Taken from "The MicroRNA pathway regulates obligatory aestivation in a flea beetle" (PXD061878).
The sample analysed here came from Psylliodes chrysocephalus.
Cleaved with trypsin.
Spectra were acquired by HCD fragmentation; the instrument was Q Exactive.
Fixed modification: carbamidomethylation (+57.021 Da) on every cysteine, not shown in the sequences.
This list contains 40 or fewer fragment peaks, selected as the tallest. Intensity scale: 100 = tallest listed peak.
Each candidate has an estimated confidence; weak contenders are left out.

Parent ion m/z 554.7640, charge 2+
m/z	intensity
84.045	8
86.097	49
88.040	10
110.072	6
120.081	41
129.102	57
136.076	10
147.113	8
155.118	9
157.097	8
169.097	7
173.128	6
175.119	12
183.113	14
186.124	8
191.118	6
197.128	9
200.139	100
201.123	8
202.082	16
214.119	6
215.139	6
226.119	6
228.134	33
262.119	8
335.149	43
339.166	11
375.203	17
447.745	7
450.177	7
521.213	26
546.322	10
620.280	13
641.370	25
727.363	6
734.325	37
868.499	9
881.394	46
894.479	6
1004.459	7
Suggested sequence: NLFNVADCR
Probability correct: 0.99
Other candidates: none found
Theoretical neutral mass: 1107.5131 Da
Precursor error: +0.3 ppm
Matched intensity: 63%
Bond coverage: 7 of 8
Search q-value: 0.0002
Neutral mass: 1107.513 Da
Order not fixed by the main ion series: N1-L2
Peak identities: 86.097 is Imm-L/I, 88.040 is Imm-D, 120.081 is Imm-F, 175.119 is y1, 186.124 is internal NV-CO, 200.139 is a2, 214.119 is internal NV, 228.134 is b2, 262.119 is internal FN, 335.149 is y2, 375.203 is b3, 450.177 is y3, 521.213 is y4, 620.280 is y5, 734.325 is y6, 881.394 is y7